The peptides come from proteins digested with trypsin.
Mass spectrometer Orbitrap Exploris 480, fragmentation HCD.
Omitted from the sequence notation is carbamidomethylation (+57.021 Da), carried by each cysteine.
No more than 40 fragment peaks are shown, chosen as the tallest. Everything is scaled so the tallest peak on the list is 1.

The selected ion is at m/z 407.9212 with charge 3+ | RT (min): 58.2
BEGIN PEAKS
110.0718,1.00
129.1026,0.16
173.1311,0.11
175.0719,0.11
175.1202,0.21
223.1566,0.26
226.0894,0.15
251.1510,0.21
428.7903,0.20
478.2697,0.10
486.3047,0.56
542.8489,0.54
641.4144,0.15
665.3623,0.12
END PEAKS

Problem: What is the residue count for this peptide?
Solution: It has 10 residues.

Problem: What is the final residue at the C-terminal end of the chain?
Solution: Arginine, R.

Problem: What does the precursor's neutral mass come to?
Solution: 1220.742 Da, found by subtracting 1.00728 from the m/z and multiplying the difference by 3.

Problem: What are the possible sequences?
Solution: HLDVVTLLRR
Posterior probability: 99%

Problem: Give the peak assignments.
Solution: 110.0718: imm(H), 175.1202: y1+, 223.1566: a2+, 251.1510: b2+, 428.7903: y7++, 486.3047: y8++, 542.8489: y9++, 641.4144: y5-NH3+, 665.3623: b6+

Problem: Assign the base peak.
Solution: That's imm(H) at m/z 110.0718, in other words the immonium ion of histidine.

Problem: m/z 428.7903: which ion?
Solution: Ion y7++ is the peak at m/z 428.7903: the last 7 residues (VVTLLRR), charge 2+.

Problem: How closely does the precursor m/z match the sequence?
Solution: The error is +5.3 ppm, given a calculated m/z of 407.9191.